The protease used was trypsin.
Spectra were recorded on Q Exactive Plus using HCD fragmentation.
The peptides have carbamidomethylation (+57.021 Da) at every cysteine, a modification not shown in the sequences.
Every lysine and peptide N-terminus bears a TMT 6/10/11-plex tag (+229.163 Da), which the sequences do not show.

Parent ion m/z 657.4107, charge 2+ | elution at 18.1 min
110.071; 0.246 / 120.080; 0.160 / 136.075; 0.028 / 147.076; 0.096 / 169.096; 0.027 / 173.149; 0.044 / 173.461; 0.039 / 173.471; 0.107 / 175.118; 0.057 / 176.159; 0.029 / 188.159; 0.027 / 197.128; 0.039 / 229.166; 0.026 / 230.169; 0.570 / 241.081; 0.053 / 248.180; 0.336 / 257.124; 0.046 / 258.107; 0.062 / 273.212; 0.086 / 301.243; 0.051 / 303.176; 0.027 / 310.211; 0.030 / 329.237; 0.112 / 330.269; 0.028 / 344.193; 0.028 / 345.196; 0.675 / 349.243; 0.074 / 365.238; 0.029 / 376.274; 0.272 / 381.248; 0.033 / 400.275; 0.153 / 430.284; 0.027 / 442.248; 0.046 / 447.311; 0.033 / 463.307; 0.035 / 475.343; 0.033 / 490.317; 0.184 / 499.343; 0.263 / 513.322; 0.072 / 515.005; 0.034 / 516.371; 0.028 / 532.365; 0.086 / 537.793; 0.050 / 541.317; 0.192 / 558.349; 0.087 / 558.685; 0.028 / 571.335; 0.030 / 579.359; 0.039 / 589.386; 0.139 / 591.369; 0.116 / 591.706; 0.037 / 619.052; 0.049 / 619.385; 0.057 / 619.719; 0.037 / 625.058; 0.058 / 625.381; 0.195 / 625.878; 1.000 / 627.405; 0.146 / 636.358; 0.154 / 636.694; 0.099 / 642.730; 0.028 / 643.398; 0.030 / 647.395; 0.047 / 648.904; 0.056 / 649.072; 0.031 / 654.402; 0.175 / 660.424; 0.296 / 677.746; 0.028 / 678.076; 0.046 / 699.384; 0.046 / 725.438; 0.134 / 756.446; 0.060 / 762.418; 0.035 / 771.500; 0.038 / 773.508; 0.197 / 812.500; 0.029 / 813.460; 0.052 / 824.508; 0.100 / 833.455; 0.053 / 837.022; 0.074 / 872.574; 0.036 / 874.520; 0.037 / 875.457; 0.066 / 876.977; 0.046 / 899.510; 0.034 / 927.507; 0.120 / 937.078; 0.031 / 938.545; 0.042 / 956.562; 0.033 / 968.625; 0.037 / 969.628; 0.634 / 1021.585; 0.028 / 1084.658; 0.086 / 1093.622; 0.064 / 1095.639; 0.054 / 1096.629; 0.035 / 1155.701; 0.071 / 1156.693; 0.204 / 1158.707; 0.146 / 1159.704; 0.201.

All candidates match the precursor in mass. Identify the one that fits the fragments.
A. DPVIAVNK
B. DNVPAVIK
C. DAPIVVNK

A; DPVIAVNK.

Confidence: secure
What each peak is:
376.274 y1
490.317 y2
589.386 y3
660.424 y4
773.508 y5
872.574 y6
969.628 y7
345.196 b1
442.248 b2
541.317 b3
654.402 b4
725.438 b5
824.508 b6
938.545 b7
643.398 y4-NH3
513.322 a3
648.904 precursor-NH3^2
310.211 int. PVI
381.248 int. PVIA
230.169 intact tag